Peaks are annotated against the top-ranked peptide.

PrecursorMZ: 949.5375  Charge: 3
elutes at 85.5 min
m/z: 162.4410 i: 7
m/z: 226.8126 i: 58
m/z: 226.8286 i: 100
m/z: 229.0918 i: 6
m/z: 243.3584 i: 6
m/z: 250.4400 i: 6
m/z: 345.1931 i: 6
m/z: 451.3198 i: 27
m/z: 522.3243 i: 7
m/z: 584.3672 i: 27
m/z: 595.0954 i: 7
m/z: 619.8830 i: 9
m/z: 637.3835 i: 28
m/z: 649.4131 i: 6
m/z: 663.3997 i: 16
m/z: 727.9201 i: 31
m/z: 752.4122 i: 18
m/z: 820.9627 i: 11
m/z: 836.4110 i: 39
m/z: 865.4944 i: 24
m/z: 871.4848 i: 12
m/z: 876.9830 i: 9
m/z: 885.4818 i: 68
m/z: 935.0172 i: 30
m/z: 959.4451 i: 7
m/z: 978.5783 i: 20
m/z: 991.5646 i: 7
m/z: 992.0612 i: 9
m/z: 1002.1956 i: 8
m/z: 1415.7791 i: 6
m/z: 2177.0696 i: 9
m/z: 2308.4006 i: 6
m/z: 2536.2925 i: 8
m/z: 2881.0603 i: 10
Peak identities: 451.32 (y1 +K[TMTpro]) | 637.38 (y3 +GE) | 752.41 (y4 +D) | 865.49 (y5 +L) | 978.58 (y6 +L) | 584.37 (b5²⁺) | 619.88 (b6²⁺ +A) | 663.40 (b7²⁺ +S) | 727.92 (b8²⁺ +E) | 820.96 (b9²⁺ +W) | 885.48 (b10²⁺ +E) | 935.02 (b11²⁺ +V) | 991.56 (b12²⁺ +L) | 992.06 (b12²⁺+i)
Interpretation: [TMTpro]-K[TMTpro]LTTDASEWEVLLDGEK[TMTpro]
Match confidence: 99%
Could also be: none close
PTMs: a TMTpro tag on the N-terminus, a TMTpro tag on K1 and a TMTpro tag on K17 | Formula: C109[13C]21H211N23[15N]6O40 | Theoretical neutral mass: 2845.5895 Da | Precursor mass error: +0.4 ppm | Explained intensity: 50% | Order taken from the database: K1-D5, G15-E16

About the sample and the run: The digesting enzyme was trypsin. Measurements were performed with Orbitrap Fusion Lumos as the instrument.